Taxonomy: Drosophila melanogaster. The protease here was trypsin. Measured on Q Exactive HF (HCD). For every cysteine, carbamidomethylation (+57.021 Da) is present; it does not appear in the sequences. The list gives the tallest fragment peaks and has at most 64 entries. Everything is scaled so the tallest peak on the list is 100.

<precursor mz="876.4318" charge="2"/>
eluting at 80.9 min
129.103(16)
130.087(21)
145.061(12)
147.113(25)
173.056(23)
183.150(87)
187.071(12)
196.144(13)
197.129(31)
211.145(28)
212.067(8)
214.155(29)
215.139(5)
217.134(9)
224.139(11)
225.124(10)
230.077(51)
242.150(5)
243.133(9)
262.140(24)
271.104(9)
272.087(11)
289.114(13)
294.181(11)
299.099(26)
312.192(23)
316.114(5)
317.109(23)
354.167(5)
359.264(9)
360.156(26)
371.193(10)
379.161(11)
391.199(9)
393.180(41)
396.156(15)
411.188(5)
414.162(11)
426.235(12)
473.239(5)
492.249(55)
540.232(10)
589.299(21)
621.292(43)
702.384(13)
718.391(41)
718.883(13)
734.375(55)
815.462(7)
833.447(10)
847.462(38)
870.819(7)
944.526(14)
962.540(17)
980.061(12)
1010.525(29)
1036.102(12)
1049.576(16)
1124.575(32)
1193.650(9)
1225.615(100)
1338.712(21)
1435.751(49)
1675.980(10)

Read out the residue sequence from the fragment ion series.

The 2+ precursor ion, m/z 876.4318, has neutral mass 1750.849 Da.

The y series goes from the C-terminus, and its starting value is water plus a proton (19.018):
y1 147.113: +128.095 = K
y2 262.140: +115.027 = D
y3 393.180: +131.040 = M
y4 492.249: +99.069 = V
y5 621.292: +129.043 = E
y6 734.375: +113.083 = L/I
y7 847.462: +113.087 = L/I
y8 1010.525: +163.063 = Y
y9 1124.575: +114.050 = N
y10 1225.615: +101.040 = T
y12 1435.751: +210.136 = possibly L/I + P (order not shown)
Beyond the last y ion, up to the whole peptide (MH+): 316.11 = residues left unassigned

From the N-terminus, the b series, with one proton (1.007) as its origin:
b2 173.056: +172.049 = possibly D + G (order not shown)
b3 230.077: +57.021 = G
b4 317.109: +87.032 = S
b5 414.162: +97.053 = P

Across the two ladders, b 414.162 to the complement of y 1225.615: 113.09 = L/I

Partial sequence: [gap 172.049]GSPLTNYLLEVMDK. L stands for leucine or isoleucine, which have the same mass.

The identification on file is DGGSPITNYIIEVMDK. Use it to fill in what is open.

The gap of 172.049 is DG, calculated 172.048.
Calculated mass 1750.845 Da; observed 1750.849 Da.

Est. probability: 99%
Matched peaks:
129.103: y1-H2O
130.087: y1-NH3
145.061: a2
147.113: y1
173.056: b2
183.150: internal PI-CO
197.129: internal IT-H2O
211.145: internal PI
212.067: b3-H2O
215.139: internal IT
225.124: internal IE-H2O
230.077: b3
243.133: internal IE
262.140: y2
289.114: a4
294.181: internal PIT-H2O
299.099: b4-H2O
312.192: internal PIT
317.109: b4
360.156: internal EVM
379.161: internal TNY
391.199: internal NYI
393.180: y3
396.156: b5-H2O
414.162: b5
426.235: internal PITN
492.249: y4
589.299: internal PITNY
621.292: y5
702.384: internal PITNYI
734.375: y6
847.462: y7
1010.525: y8
1124.575: y9
1225.615: y10
1435.751: y12